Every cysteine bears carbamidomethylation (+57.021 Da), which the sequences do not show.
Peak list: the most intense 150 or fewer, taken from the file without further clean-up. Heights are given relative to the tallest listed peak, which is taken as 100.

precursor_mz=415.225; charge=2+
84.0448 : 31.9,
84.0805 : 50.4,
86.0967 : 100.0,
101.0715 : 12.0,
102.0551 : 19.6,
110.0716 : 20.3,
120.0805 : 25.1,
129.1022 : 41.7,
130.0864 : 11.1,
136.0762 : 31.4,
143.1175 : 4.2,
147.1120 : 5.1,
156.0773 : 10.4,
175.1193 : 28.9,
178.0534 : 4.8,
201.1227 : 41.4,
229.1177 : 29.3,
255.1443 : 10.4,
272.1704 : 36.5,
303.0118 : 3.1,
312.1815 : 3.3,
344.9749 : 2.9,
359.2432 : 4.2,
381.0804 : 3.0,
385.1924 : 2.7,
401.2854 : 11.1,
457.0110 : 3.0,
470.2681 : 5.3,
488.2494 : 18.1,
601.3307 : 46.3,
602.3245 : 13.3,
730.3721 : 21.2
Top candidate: VELSEPR
How sure: 98%
Next best: none
Mods: none | Explained intensity: 59% | Backbone bonds with an ion: 5 of 6 | Protein's organism: Mus musculus | Residues whose order the peaks leave open: S4-E5
Ions assigned:
84.0448 → imm E-H2O
86.0967 → imm L/I
102.0551 → imm E
175.1193 → y1
201.1227 → a2
229.1177 → b2
255.1443 → y2-NH3
272.1704 → y2
488.2494 → y4
601.3307 → y5
730.3721 → y6

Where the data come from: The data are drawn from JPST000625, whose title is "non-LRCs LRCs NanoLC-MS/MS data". The biological source of the sample is Mus musculus. Proteome comparison of slowly dividing versus rapidly dividing embryonic neural progenitor cells from mouse lateral ganglionic eminence. H2B-GFP label retention after a single doxycycline pulse at E9.5 was used to sort CD133+CD24– progenitors at E17.5 into GFP++ (slowly dividing), GFP+ and GFP– (rapidly dividing) fractions. Conditions of this sample: material: neural progenitor cells (CD133+CD24–), lateral ganglionic eminence; genotype: Tet-on H2B-GFP transgenic; treatment: doxycycline pulse at E9.5; time: embryonic day 17.5. Enzyme used for proteolysis: trypsin. These spectra were measured on Q Exactive.